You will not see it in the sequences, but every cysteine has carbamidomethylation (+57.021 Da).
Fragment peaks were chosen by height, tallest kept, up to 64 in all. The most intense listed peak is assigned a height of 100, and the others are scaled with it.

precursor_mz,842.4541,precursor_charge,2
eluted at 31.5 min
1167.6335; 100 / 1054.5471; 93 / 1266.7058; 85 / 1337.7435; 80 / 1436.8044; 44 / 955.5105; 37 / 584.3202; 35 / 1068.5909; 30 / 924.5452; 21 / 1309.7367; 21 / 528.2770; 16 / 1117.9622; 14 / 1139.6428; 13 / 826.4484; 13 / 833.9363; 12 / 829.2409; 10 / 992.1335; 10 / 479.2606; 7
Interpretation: VVLQRDDVELVAVND
Posterior probability: 0.90
Alternatives: none
Chemical formula: C72H122N20O26; Calculated monoisotopic mass: 1682.8839 Da; Precursor error: +5.8 ppm; Explained intensity: 77%; Bonds covered: 6 of 14; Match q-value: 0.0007; Measured neutral mass: 1682.894 Da; Order not shown by the fragments: V1-D7, V8-E9, N14-D15
Peaks accounted for:
1167.6335,b10
1054.5471,b9
1266.7058,b11
1337.7435,b12
1436.8044,b13
584.3202,b10(2+)
1309.7367,a12
1139.6428,a10
826.4484,b7
833.9363,precursor-NH3(2+)

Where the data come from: The sample derives from Arabidopsis thaliana. Sample conditions: material: rosette leaf, StrepTactin affinity eluate. Cleaved with trypsin. Acquisition instrument: Q Exactive.